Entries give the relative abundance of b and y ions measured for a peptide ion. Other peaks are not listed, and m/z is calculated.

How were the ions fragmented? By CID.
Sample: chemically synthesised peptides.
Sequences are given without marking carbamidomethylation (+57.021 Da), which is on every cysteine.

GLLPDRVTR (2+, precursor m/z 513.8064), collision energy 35
{171.11, 8} b2+,{175.12, 18} y1+,{266.17, 100} y4++,{276.17, 6} y2+,{284.20, 8} b3+
{372.21, 43} y6++,{375.24, 14} y3+,{376.23, 3} b7++,{381.25, 3} b4+,{428.75, 28} y7++
{485.30, 9} y8++,{496.28, 32} b5+,{531.34, 14} y4+,{646.36, 1} y5+,{652.38, 7} b6+
{743.42, 13} y6+,{751.45, 4} b7+,{852.49, 26} b8+,{856.50, 1} y7+

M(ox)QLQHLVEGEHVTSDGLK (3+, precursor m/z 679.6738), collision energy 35
{260.14, 3} y5++,{260.20, 3} y2+,{276.10, 12} b2+,{317.22, 35} y3+,{327.66, 3} b5++
{360.20, 2} y7++,{384.20, 4} b6++,{389.19, 15} b3+,{428.73, 36} y8++,{432.25, 4} y4+
{433.73, 4} b7++,{493.25, 4} y9++,{498.25, 5} b8++,{517.24, 6} b4+,{519.28, 9} y5+
{521.76, 39} y10++,{526.76, 3} b9++,{586.28, 21} y11++,{591.28, 5} b10++,{620.33, 54} y6+
{635.82, 16} y12++,{654.30, 12} b5+,{659.81, 63} b11++,{692.36, 17} y13++,{709.35, 30} b12++
{719.39, 40} y7+,{759.87, 6} b13++,{760.89, 67} y14++,{767.39, 10} b6+,{803.39, 6} b14++
{824.92, 32} y15++,{856.45, 19} y8+,{860.90, 100} b15++,{866.46, 13} b7+,{881.46, 83} y16++
{889.41, 25} b16++,{945.95, 41} b17++,{985.49, 6} y9+,{995.50, 26} b8+,{1042.52, 15} y10+
{1052.52, 3} b9+,{1171.56, 13} y11+,{1181.56, 20} b10+,{1270.63, 5} y12+,{1318.62, 1} b11+
{1383.71, 2} y13+,{1520.77, 1} y14+

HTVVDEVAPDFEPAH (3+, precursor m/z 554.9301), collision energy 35
{156.08, 1} y1+,{162.59, 1} y3++,{219.13, 1} b4++,{227.11, 1} y4++,{227.11, 1} y2+
{239.11, 1} b2+,{324.17, 4} y3+,{338.18, 1} b3+,{341.16, 2} b6++,{358.16, 1} y6++
{390.70, 29} b7++,{406.68, 100} y7++,{426.22, 58} b8++,{437.25, 1} b4+,{442.20, 27} y8++
{453.21, 2} y4+,{474.74, 1} b9++,{491.74, 2} y9++,{532.26, 5} b10++,{600.28, 3} y5+
{605.79, 3} b11++,{613.77, 1} y11++,{663.30, 1} y12++,{670.31, 3} b12++,{681.32, 13} b6+
{715.30, 2} y6+,{754.36, 5} b14++,{763.36, 1} y14++,{780.39, 23} b7+,{812.36, 50} y7+
{851.43, 43} b8+,{883.39, 5} y8+,{982.46, 1} y9+,{1063.51, 1} b10+

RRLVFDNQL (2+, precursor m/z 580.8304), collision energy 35
{260.16, 1} y2+,{263.18, 1} b4++,{313.21, 1} b2+,{336.72, 2} b5++,{374.20, 3} y3+
{394.23, 100} b6++,{426.29, 1} b3+,{451.25, 4} b7++,{489.23, 1} y4+,{502.78, 1} y8++
{515.28, 5} b8++,{636.30, 1} y5+,{672.43, 1} b5+,{735.37, 1} y6+,{787.46, 10} b6+
{848.45, 1} y7+,{901.50, 1} b7+,{1004.55, 1} y8+,{1029.56, 1} b8+

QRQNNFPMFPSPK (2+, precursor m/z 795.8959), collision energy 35
{244.17, 13} y2+,{285.17, 2} b2+,{331.20, 4} y3+,{353.68, 2} y6++,{402.21, 1} y7++
{413.23, 3} b3+,{428.25, 20} y4+,{443.22, 4} b7++,{527.27, 2} b4+,{575.32, 13} y5+
{582.27, 4} b9++,{630.80, 7} b10++,{641.31, 7} b5+,{674.32, 4} b11++,{706.36, 9} y6+
{722.84, 8} b12++,{788.38, 100} b6+,{803.41, 24} y7+,{950.48, 10} y8+,{1016.47, 18} b8+
{1064.52, 4} y9+,{1163.54, 63} b9+,{1178.57, 1} y10+,{1260.59, 3} b10+,{1306.62, 4} y11+
{1347.63, 22} b11+,{1444.68, 4} b12+,{1462.73, 2} y12+

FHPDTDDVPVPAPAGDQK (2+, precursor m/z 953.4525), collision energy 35
{275.17, 1} y2+,{285.13, 16} b2+,{382.19, 1} b3+,{390.20, 2} y3+,{447.22, 4} y4+
{490.26, 3} y10++,{497.21, 4} b4+,{512.72, 1} b9++,{518.26, 2} y5+,{539.80, 2} y11++
{562.26, 2} b10++,{597.31, 5} y12++,{598.26, 4} b5+,{610.78, 2} b11++,{615.31, 36} y6+
{646.30, 1} b12++,{654.83, 1} y13++,{686.35, 7} y7+,{705.35, 7} y14++,{713.29, 8} b6+
{730.35, 2} b14++,{758.86, 7} b15++,{783.40, 92} y8+,{811.39, 72} y16++,{816.37, 4} b16++
{828.32, 28} b7+,{879.92, 10} y17++,{880.40, 10} b17++,{882.47, 8} y9+,{927.38, 73} b8+
{979.52, 100} y10+,{1024.44, 3} b9+,{1078.59, 38} y11+,{1123.51, 71} b10+,{1193.62, 18} y12+
{1220.56, 4} b11+,{1291.60, 31} b12+,{1308.64, 6} y13+,{1388.65, 1} b13+,{1409.69, 11} y14+
{1459.69, 4} b14+,{1516.71, 2} b15+,{1524.72, 4} y15+,{1621.77, 96} y16+,{1631.73, 21} b16+
{1758.83, 1} y17+,{1759.79, 1} b17+

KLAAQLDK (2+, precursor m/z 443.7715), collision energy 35
{147.11, 24} y1+,{242.19, 47} b2+,{252.14, 2} y4++,{262.14, 2} y2+,{287.66, 2} y5++
{313.21, 10} b6++,{313.22, 10} b3+,{323.18, 1} y6++,{370.72, 2} b7++,{375.22, 1} y3+
{384.26, 2} b4+,{503.28, 2} y4+,{512.32, 1} b5+,{574.32, 5} y5+,{625.40, 3} b6+
{645.36, 46} y6+,{740.43, 100} b7+,{758.44, 22} y7+

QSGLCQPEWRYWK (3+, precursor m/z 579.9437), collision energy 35
{216.10, 2} b2+,{273.12, 1} b3+,{326.68, 1} y4++,{333.19, 1} y2+,{386.20, 9} b4+
{419.72, 11} y5++,{484.24, 2} y6++,{496.26, 2} y3+,{532.77, 53} y7++,{546.23, 3} b5+
{596.80, 37} y8++,{621.79, 1} b10++,{652.36, 1} y4+,{674.29, 1} b6+,{676.81, 100} y9++
{703.32, 2} b11++,{733.36, 7} y10++,{761.87, 30} y11++,{771.35, 1} b7+,{796.36, 6} b12++
{805.38, 6} y12++,{838.44, 2} y5+,{900.39, 3} b8+,{967.48, 1} y6+,{1064.53, 1} y7+
{1192.59, 1} y8+,{1352.62, 1} y9+,{1405.63, 1} b11+

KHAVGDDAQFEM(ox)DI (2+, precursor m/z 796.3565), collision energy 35
{247.13, 2} y2+,{266.16, 5} b2+,{337.20, 6} b3+,{362.17, 1} b7++,{394.16, 14} y3+
{436.27, 11} b4+,{461.72, 1} b9++,{493.29, 2} b5+,{523.21, 6} y4+,{535.26, 6} b10++
{599.78, 15} b11++,{608.32, 19} b6+,{670.28, 25} y5+,{673.30, 55} b12++,{723.34, 27} b7+
{730.81, 100} b13++,{732.31, 30} y13++,{794.38, 1} b8+,{869.37, 12} y7+,{922.44, 55} b9+
{984.40, 8} y8+,{1069.51, 45} b10+,{1099.42, 2} y9+,{1156.45, 17} y10+,{1198.55, 38} b11+
{1255.51, 11} y11+,{1326.55, 12} y12+,{1345.58, 2} b12+,{1463.61, 2} y13+

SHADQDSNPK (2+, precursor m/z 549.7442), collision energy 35
{225.10, 42} b2+,{244.17, 4} y2+,{270.11, 1} b5++,{280.64, 2} y5++,{296.14, 22} b3+
{358.21, 2} y3+,{371.14, 2} b7++,{402.18, 1} y7++,{411.16, 14} b4+,{428.17, 12} b8++
{445.24, 43} y4+,{476.69, 4} b9++,{506.23, 32} y9++,{539.22, 7} b5+,{560.27, 4} y5+
{654.25, 42} b6+,{688.33, 12} y6+,{741.28, 3} b7+,{803.35, 44} y7+,{855.32, 20} b8+
{874.39, 100} y8+,{952.38, 2} b9+,{1011.45, 1} y9+

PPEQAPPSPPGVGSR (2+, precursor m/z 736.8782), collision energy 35
{262.15, 1} y2+,{319.17, 1} y3+,{324.16, 7} b3+,{335.19, 1} y7++,{418.24, 1} y4+
{427.23, 1} y9++,{452.21, 13} b4+,{475.76, 7} y10++,{511.27, 1} y11++,{523.25, 30} b5+
{572.32, 2} y6+,{575.30, 1} y12++,{620.30, 2} b6+,{639.83, 1} y13++,{669.37, 15} y7+
{688.35, 5} y14++,{717.36, 1} b7+,{756.40, 3} y8+,{804.39, 7} b8+,{853.45, 10} y9+
{901.44, 1} b9+,{950.51, 100} y10+,{998.49, 1} b10+,{1021.54, 13} y11+,{1055.52, 1} b11+
{1149.60, 3} y12+,{1154.58, 2} b12+,{1211.61, 1} b13+,{1278.64, 2} y13+,{1298.64, 1} b14+
{1375.70, 1} y14+

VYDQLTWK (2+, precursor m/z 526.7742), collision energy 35
{263.14, 22} b2+,{333.19, 8} y2+,{338.19, 1} y5++,{378.17, 6} b3+,{395.71, 1} y6++
{434.24, 12} y3+,{477.24, 5} y7++,{506.22, 3} b4+,{547.32, 6} y4+,{619.31, 7} b5+
{675.38, 9} y5+,{720.36, 4} b6+,{790.41, 100} y6+,{906.44, 4} b7+,{953.47, 13} y7+

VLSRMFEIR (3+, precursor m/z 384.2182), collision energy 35
{144.61, 1} y2++,{175.12, 1} y1+,{209.13, 1} y3++,{213.16, 8} b2+,{228.65, 1} b4++
{282.66, 1} y4++,{288.20, 3} y2+,{294.17, 1} b5++,{300.19, 1} b3+,{348.18, 1} y5++
{367.70, 1} b6++,{417.25, 2} y3+,{426.23, 1} y6++,{432.23, 1} b7++,{456.29, 1} b4+
{469.75, 100} y7++,{488.77, 1} b8++,{526.29, 15} y8++,{564.31, 1} y4+,{587.33, 1} b5+
{695.35, 1} y5+,{734.40, 1} b6+,{863.44, 1} b7+